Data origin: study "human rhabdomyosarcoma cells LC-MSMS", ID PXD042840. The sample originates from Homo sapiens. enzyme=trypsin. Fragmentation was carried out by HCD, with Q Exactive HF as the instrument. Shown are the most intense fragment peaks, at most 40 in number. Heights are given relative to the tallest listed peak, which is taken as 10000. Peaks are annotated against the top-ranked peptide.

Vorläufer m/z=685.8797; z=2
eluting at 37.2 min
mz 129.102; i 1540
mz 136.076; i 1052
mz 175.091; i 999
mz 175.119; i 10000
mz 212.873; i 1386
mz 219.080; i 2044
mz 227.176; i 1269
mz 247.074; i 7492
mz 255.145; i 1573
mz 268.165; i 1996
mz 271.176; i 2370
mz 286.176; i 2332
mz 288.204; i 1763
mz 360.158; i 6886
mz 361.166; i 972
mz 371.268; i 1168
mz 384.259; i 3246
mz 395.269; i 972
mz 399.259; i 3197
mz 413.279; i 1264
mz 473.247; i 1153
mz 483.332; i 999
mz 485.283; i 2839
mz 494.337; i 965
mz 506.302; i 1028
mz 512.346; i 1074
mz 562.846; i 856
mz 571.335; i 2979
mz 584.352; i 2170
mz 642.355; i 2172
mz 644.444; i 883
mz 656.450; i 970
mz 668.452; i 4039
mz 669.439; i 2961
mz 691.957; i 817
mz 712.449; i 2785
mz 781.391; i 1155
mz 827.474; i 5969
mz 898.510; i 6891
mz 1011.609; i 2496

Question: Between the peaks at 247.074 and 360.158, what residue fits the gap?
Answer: The separation is 113.084, consistent with leucine or isoleucine (L/I) at residue mass 113.084.

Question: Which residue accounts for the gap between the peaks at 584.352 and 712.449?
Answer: Peak-to-peak difference 128.097; matches lysine (K), residue mass 128.095.

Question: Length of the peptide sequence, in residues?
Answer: Residue count: 13.

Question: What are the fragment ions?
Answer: 175.119 [y1] | 219.080 [a2] | 227.176 [int(LL)] | 247.074 [b2] | 268.165 [int(VPA)] | 360.158 [b3] | 473.247 [b4] | 485.283 [y5] | 506.302 [y10++] | 562.846 [y11++] | 584.352 [y6] | 712.449 [y7] | 827.474 [y8] | 898.510 [y9]

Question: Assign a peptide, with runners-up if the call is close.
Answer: DMLLAN[Deamidated]KVPAAAR
Estimated probability: 0.99